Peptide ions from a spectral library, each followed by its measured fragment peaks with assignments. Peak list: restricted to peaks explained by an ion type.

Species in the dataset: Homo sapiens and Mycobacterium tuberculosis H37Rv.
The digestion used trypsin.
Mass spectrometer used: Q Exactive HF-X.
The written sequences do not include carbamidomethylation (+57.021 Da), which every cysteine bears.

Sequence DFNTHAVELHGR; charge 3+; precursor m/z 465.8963
110.072=53 immonium H
120.081=43 immonium F
175.119=100 y(1)
185.103=19 y(3)(2+)
232.140=20 y(2)
235.108=67 a(2)
369.199=22 y(3)
459.750=28 y(8)(2+)
482.284=13 y(4)
611.326=18 y(5)
710.395=23 y(6)
781.432=29 y(7)
Chance of being right: 0.99

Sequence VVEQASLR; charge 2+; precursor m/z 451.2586
101.071=3 immonium Q
102.055=7 immonium E
158.092=4 y(1)-17
171.149=81 a(2)
173.129=4 int. SL-28
175.119=27 y(1)
199.144=28 b(2)
201.123=5 int. SL
229.118=5 int. VE
271.176=5 y(2)-17
288.203=6 y(2)
375.236=13 y(3)
429.244=4 y(4)-17
446.271=22 y(4)
557.305=4 y(5)-17
574.331=36 y(5)
685.362=10 y(6)-18
703.374=100 y(6)
802.442=22 y(7)
Chance of being right: 0.99

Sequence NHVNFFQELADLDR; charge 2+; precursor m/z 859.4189
101.071=8 immonium Q
102.055=11 immonium E
110.072=45 immonium H
120.081=70 immonium F
175.119=38 y(1)
235.083=43 b(2)-17
252.109=100 b(2)
334.150=11 b(3)-17
351.178=30 b(3)
403.229=24 y(3)
448.195=9 b(4)-17
465.220=8 b(4)
831.421=14 y(7)
850.906=9 prec-17(2+)
851.410=11 prec-17(2+) 13C
959.479=12 y(8)
1106.543=25 y(9)
1253.609=19 y(10)
1367.656=62 y(11)
1466.735=40 y(12)
Chance of being right: 0.99

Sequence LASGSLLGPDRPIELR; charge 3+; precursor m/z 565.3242
157.134=37 a(2)
159.076=5 int. AS
173.129=3 int. SL-28
175.119=13 y(1)
185.128=23 b(2)
201.124=4 int. SL
232.093=4 int. SGS
288.203=25 y(2)
392.245=9 y(6)(2+)
498.285=5 y(8)(2+)
526.795=15 y(9)(2+)
583.337=14 y(10)(2+)
639.881=9 y(11)(2+)
683.395=5 y(12)(2+)
711.907=18 y(13)(2+)
746.916=4 y(14)-17(2+)
755.423=100 y(14)(2+)
781.937=7 y(15)-18(2+)
790.941=42 y(15)(2+)
1035.561=7 y(9)-17
Chance of being right: 0.99

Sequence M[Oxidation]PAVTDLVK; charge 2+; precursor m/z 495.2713
129.103=54 y(1)-18
130.087=51 y(1)-17
147.113=100 y(1)
173.129=11 int. VT-28
181.097=30 b(2)-64
185.165=32 int. LV-28
201.124=18 int. VT
213.160=12 int. LV
217.100=21 a(2)
245.096=24 b(2)
246.182=30 y(2)
252.135=13 b(3)-64
316.133=18 b(3)
359.265=28 y(3)
421.753=31 y(8)(2+)
463.272=98 prec-64(2+)
486.264=13 prec-18(2+)
567.280=23 b(6)-64
575.340=42 y(5)
631.277=15 b(6)
674.409=38 y(6)
680.363=30 b(7)-64
745.448=42 y(7)
779.428=18 b(8)-64
842.497=37 y(8)
Chance of being right: 0.99